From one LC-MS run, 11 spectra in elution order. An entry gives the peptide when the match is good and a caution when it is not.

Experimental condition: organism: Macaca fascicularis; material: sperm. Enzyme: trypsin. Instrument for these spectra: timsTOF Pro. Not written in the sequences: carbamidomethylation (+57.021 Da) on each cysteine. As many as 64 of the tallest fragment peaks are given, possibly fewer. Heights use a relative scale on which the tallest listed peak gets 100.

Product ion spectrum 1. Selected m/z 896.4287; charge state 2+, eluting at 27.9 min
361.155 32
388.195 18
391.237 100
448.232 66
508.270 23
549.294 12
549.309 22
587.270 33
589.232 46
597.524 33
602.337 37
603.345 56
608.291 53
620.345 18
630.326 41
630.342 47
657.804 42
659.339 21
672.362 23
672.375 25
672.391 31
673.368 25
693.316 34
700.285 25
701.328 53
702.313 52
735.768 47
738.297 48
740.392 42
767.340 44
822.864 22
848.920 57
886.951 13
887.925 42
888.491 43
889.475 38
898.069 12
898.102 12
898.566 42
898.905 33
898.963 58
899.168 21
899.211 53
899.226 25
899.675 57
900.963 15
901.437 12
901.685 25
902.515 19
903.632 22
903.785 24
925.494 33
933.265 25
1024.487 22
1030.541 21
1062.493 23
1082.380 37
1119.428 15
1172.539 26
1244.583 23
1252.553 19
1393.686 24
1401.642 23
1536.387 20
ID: SCILRPGGSEDASAMLK
Match confidence: 0.90
Chemical formula: C73H126N22O26S2
Fragment matches: b3 (361.155) | y3 (391.237) | y5 (549.309) | y6-H2O (602.337) | y6 (620.345) | b5 (630.342) | b14++ (701.328) | precursor-NH3++ (887.925) | b11 (1172.539) | b14 (1401.642)

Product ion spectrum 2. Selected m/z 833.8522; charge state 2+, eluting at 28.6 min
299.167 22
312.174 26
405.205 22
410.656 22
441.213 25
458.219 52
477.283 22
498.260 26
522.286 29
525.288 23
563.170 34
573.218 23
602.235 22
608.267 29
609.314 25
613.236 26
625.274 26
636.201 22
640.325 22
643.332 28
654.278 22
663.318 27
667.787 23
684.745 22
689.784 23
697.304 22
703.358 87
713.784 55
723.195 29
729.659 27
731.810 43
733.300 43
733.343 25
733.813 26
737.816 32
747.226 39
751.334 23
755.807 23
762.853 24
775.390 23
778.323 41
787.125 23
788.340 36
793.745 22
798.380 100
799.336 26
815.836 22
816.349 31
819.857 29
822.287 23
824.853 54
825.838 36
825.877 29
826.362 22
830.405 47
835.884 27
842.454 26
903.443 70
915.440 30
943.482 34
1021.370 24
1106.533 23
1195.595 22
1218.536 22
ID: unidentified

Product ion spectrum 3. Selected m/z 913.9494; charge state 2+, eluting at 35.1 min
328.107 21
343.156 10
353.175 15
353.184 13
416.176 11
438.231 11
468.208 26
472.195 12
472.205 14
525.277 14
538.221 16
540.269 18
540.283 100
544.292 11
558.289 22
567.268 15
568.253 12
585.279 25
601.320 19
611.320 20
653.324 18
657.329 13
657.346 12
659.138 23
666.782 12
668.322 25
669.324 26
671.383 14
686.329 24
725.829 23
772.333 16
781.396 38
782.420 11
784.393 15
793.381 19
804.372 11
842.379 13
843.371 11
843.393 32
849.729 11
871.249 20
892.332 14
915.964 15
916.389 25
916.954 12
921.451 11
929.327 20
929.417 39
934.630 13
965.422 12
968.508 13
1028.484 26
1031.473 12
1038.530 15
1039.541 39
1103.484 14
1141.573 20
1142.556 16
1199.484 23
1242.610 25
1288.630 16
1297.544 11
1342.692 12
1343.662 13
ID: EIQDVTIVSACAPPGGGR
Match confidence: 0.90
Chemical formula: C76H127N23O27S
Fragment matches: int. QDV (343.156) | b3-H2O (353.184) | b4-H2O (468.208) | y6 (540.283) | b5-H2O (567.268) | b5-NH3 (568.253) | b5 (585.279) | y7 (611.320) | b6-H2O (668.322) | b6 (686.329) | b7-H2O (781.396) | y9 (842.379) | y10 (929.417) | y11 (1028.484) | b10-H2O (1038.530) | y12 (1141.573) | y13 (1242.610)

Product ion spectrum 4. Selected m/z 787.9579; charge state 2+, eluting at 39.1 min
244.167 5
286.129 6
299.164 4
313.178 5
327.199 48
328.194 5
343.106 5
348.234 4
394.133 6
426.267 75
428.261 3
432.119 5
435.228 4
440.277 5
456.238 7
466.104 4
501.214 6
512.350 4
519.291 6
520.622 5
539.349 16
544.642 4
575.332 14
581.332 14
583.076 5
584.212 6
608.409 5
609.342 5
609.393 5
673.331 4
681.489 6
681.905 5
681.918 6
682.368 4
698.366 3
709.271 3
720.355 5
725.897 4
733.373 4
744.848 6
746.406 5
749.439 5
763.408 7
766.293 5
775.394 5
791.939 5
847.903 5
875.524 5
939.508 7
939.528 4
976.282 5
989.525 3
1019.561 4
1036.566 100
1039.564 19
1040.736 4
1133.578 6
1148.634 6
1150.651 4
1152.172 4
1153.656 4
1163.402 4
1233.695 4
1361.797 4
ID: NVIVIPGSITPSHIK
Match confidence: 0.90
Chemical formula: C72H123N19O20
Fragment matches: b3 (327.199) | b4 (426.267) | int. PSHI (435.228) | int. PGSIT (456.238) | b5 (539.349) | y11++ (575.332) | y5 (581.332) | b9-H2O (875.524) | y9 (939.528) | y10 (1036.566) | y13 (1361.797)

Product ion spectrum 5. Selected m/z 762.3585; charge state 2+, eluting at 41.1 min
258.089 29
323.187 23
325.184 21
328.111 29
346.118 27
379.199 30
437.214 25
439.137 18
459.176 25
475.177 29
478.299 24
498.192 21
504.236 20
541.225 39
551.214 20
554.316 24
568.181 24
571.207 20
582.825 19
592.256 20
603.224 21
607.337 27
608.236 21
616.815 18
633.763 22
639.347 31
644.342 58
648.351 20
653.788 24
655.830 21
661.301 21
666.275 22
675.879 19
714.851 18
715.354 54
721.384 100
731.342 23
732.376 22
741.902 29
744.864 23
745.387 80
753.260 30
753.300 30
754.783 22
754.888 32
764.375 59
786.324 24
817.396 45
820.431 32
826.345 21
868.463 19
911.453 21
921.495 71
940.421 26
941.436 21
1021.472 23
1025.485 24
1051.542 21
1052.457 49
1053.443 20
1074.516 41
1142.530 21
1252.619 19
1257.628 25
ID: DTEQETVNEFLAK
Match confidence: 0.90
Chemical formula: C65H102N16O26
Fragment matches: b3-H2O (328.111) | b3 (346.118) | y4 (478.299) | b5 (603.224) | y5 (607.337) | y6 (721.384) | b7-NH3 (786.324) | y8 (921.495)

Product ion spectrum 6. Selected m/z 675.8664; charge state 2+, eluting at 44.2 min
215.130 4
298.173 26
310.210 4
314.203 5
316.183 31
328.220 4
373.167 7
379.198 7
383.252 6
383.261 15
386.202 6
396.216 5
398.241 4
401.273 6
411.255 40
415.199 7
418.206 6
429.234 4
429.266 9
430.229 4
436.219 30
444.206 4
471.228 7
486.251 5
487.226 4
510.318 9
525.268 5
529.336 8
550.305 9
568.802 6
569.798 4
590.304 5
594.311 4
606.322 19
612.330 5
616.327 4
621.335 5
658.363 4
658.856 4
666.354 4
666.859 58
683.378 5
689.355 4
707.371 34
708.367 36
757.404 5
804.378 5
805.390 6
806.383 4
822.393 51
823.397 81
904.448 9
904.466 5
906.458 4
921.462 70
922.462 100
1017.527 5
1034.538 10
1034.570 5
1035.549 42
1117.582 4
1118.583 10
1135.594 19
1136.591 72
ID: no peptide assigned

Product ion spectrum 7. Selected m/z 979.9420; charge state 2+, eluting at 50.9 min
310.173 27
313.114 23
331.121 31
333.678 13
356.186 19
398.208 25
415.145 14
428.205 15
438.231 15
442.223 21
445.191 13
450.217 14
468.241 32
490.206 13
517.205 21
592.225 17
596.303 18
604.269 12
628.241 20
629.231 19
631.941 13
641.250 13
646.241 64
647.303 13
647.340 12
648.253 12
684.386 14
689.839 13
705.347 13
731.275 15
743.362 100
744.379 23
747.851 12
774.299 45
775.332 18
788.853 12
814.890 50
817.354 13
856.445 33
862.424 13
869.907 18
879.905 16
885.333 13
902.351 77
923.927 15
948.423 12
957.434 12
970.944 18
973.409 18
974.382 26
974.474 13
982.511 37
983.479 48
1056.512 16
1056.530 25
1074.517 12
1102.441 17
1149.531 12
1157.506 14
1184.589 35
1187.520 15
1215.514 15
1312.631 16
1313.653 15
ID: DSQWEQQAEIFQASYK isolated at M+1
Match confidence: 0.90
Chemical formula: C87H124N22O30
Fragment matches: y2 (310.173) | b3-H2O (313.114) | b3 (331.121) | int. QAEI (442.223) | y4 (468.241) | b4 (517.205) | y5 (596.303) | b5-H2O (628.241) | b5-NH3 (629.231) | b5 (646.241) | y6 (743.362) | b6 (774.299) | y7 (856.445) | y14-NH3++ (869.907) | b7-NH3 (885.333) | b7 (902.351) | precursor-NH3++ (970.944) | b8 (973.409) | y9 (1056.530) | b9 (1102.441) | y10 (1184.589) | a10 (1187.520) | b10 (1215.514) | y11 (1312.631)

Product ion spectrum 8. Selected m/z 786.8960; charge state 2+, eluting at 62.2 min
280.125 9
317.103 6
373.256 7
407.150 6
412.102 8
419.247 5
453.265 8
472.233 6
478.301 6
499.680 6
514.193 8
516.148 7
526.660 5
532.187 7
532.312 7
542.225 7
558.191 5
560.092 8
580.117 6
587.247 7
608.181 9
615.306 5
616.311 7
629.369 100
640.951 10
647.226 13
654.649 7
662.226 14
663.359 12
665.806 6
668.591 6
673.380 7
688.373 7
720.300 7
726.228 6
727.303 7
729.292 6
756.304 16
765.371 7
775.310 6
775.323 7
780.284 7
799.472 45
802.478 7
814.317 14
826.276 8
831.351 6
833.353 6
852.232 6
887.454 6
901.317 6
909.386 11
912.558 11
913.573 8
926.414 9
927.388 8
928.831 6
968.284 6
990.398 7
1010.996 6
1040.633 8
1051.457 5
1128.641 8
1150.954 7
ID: DNSESQLGIPLFPR
Match confidence: 0.90
Chemical formula: C69H109N19O23
Fragment matches: y3 (419.247) | b5-NH3 (516.148) | y5 (629.369) | y12-H2O++ (663.359) | b7-H2O (756.304) | y7 (799.472) | b8-NH3 (814.317) | b8 (831.351) | y8 (912.558) | b9-H2O (926.414) | b9-NH3 (927.388) | y9 (1040.633)

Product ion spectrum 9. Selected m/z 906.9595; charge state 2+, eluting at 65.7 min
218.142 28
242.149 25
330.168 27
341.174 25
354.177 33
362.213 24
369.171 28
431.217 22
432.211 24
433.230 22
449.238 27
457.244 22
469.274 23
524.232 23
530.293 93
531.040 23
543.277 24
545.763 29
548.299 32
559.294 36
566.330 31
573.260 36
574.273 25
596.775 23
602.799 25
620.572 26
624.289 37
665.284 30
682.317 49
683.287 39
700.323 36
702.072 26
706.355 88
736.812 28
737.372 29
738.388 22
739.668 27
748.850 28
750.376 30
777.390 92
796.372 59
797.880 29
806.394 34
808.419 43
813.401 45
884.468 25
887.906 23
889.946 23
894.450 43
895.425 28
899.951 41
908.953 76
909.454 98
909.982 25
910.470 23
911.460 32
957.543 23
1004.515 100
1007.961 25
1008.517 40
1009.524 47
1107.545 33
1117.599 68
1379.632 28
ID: TFLSVQEVTAIENYAK
Match confidence: 0.99
Chemical formula: C82H129N19O27
Fragment matches: b4-H2O (431.217) | b4 (449.238) | b5-H2O (530.293) | b5 (548.299) | y5 (624.289) | y6 (737.372) | y7 (808.419) | y8 (909.454) | y9 (1008.517) | y9 iso1 (1009.524)

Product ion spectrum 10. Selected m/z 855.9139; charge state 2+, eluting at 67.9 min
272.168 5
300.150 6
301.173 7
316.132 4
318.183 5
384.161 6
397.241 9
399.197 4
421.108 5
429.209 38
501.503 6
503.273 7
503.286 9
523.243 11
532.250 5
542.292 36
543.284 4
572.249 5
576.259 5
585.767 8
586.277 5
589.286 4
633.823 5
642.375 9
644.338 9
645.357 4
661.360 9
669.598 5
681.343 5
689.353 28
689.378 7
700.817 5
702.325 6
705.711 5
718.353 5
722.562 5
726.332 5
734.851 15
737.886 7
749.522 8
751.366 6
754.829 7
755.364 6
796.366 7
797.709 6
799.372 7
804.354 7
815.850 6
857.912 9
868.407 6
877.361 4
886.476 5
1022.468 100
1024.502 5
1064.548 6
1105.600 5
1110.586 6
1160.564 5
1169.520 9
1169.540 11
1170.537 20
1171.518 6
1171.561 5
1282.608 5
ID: LEWLFPETTANFDK
Match confidence: 0.90
Chemical formula: C81H115N17O24
Fragment matches: b3 (429.209) | y4 (523.243) | b4 (542.292) | a5 (661.360) | b5 (689.353) | y12-NH3++ (726.332) | y12++ (734.851) | y13++ (799.372) | y9 (1022.468) | y10 (1169.540) | y11 (1282.608)

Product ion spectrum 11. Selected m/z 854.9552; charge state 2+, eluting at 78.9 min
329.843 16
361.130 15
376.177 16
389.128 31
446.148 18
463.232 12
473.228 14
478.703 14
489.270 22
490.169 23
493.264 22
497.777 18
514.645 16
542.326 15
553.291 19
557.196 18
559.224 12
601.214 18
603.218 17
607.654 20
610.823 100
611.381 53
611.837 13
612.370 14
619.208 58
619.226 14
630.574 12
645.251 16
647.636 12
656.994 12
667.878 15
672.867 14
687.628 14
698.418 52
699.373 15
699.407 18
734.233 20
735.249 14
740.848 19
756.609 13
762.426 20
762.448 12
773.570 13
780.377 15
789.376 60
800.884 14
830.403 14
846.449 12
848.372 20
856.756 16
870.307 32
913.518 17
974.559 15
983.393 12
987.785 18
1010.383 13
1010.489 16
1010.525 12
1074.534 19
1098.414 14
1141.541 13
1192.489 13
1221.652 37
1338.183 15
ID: LFDLPITM[Oxidation]YPELLK
Match confidence: 0.30
Lower-ranked matches: LFDLPITM[Oxidation]YPELIK, 0.30
I/L variants: identical fragment masses.
Fragment matches (best match): b4 (489.270) | y10++ (610.823) | b6 (699.407) | y6 (762.448) | precursor-NH3++ (846.449) | y8 (1010.525)